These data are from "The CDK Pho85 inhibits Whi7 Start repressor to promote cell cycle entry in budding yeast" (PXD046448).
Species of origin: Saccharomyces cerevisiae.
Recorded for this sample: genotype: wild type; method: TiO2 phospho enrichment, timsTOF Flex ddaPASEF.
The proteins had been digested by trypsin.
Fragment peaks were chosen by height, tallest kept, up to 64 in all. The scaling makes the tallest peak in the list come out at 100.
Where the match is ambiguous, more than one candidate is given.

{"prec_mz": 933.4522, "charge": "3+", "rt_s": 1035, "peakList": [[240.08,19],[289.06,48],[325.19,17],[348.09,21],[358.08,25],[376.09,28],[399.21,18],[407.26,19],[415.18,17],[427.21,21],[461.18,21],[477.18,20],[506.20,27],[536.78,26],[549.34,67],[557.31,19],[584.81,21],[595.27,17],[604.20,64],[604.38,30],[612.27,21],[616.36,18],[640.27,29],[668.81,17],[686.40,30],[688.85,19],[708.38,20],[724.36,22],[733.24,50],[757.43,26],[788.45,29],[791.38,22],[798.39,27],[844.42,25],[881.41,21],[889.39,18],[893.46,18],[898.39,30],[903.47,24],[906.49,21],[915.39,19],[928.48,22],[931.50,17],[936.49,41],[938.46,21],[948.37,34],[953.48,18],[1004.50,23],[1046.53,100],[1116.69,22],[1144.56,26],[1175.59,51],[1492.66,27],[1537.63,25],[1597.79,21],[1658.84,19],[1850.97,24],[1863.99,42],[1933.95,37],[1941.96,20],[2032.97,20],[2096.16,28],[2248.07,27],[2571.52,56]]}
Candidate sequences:
1. C[Trioxidation]HSLDESKKFLSSLEDSSAHAAFLK [90%]
Chemical formula: C120H188N32O43S
Theoretical neutral mass: 2797.3229 Da
Explained intensity: 38%
Cleavages seen: 14 of 24
Source protein: Protein SRL3 (SRL3, P36167)
Species: Saccharomyces cerevisiae
Neutral mass: 2797.335 Da
Labelled peaks: 289.06: b2, 358.08: b3-H2O, 376.09: b3, 407.26: y3, 427.21: int. HAAF, 549.34: y5, 604.20: b5, 612.27: b10^2, 668.81: b11^2, 686.40: y6, 733.24: b6, 757.43: y7, 931.50: y9, 948.37: b8, 1046.53: y10, 1175.59: y11, 1492.66: b13-H2O, 1850.97: y17